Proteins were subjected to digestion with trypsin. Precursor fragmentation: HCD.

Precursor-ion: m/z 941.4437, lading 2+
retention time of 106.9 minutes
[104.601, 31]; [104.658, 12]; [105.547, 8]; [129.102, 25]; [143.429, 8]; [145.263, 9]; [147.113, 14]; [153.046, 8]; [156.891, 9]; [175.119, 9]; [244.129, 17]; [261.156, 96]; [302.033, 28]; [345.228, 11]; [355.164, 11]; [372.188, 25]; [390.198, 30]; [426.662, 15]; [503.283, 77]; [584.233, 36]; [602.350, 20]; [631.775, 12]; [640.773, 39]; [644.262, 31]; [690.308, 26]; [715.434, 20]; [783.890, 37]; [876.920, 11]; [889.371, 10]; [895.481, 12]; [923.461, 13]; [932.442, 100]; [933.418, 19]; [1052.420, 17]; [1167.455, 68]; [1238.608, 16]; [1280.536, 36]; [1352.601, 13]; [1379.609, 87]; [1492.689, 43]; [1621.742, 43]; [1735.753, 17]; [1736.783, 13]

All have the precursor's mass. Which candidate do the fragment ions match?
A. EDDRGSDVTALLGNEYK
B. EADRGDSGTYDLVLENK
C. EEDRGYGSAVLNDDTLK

It is B, EADRGDSGTYDLVLENK. The matched b and y ions number 3 for A, 19 for B and 3 for C.

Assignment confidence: secure
Peaks accounted for:
m/z 932.442: parent-H2O²⁺
m/z 261.156: y2
m/z 1379.609: b13
m/z 503.283: y4
m/z 1167.455: b11
m/z 1621.742: b15
m/z 1492.689: b14
m/z 640.773: b12²⁺
m/z 783.890: y14²⁺
m/z 1280.536: b12
m/z 584.233: b11²⁺
m/z 644.262: b6
m/z 390.198: y3
m/z 690.308: b13²⁺
m/z 372.188: y3-H2O
m/z 129.102: y1-H2O
m/z 602.350: y5
m/z 715.434: y6
m/z 1052.420: b10
m/z 244.129: y2-NH3
m/z 147.113: y1
m/z 876.920: y16²⁺
m/z 889.371: b9